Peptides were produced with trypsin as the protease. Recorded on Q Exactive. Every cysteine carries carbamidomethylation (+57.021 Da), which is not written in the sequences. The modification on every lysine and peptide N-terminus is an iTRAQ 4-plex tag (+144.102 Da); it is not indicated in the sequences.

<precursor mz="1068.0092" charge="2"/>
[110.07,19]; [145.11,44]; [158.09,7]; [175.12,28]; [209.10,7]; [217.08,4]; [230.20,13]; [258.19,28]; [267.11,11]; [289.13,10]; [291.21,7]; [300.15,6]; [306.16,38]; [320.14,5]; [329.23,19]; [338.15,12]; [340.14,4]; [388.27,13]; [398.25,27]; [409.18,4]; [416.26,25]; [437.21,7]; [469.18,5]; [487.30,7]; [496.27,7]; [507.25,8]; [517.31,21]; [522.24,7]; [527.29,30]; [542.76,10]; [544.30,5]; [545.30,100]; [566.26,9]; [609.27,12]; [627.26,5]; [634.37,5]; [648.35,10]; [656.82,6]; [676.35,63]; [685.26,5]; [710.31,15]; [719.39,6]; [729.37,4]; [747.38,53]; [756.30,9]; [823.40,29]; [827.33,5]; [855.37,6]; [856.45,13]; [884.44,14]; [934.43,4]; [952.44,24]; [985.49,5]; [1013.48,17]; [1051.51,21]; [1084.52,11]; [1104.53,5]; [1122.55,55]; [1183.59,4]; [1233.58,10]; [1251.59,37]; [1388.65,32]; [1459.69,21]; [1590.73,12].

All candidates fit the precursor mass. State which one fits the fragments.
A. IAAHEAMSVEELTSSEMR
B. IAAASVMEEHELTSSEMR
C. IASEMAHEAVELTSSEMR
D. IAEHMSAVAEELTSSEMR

IASEMAHEAVELTSSEMR, option C. Count of matched b and y ions: 11 for A, 11 for B, 25 for C and 13 for D.

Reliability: 99%
Interpreted peaks: imm. H = 110.07 | cleaved tag = 145.11 | y1-NH3 = 158.09 | y1 = 175.12 | int(AH) = 209.10 | int(SE) = 217.08 | a1 = 230.20 | b1 = 258.19 | int(HE) = 267.11 | y2-NH3 = 289.13 | int(EAV) = 300.15 | y2 = 306.16 | int(AHE-H2O) = 320.14 | b2 = 329.23 | int(AHE) = 338.15 | int(MAH) = 340.14 | a3 = 388.27 | b3-H2O = 398.25 | int(AHEA) = 409.18 | b3 = 416.26 | int(HEAV) = 437.21 | int(EMAH) = 469.18 | a4 = 517.31 | y4 = 522.24 | b4-H2O = 527.29 | b9(2+) = 542.76 | b4 = 545.30 | y5 = 609.27 | a5 = 648.35 | b11(2+) = 656.82 | b5 = 676.35 | y6 = 710.31 | a6 = 719.39 | b6-H2O = 729.37 | b6 = 747.38 | y7 = 823.40 | a7 = 856.45 | b7 = 884.44 | y8-H2O = 934.43 | y8 = 952.44 | a8 = 985.49 | b8 = 1013.48 | y9 = 1051.51 | b9 = 1084.52 | y10-H2O = 1104.53 | y10 = 1122.55 | b10 = 1183.59 | y11-H2O = 1233.58 | y11 = 1251.59 | y12 = 1388.65 | y13 = 1459.69 | y14 = 1590.73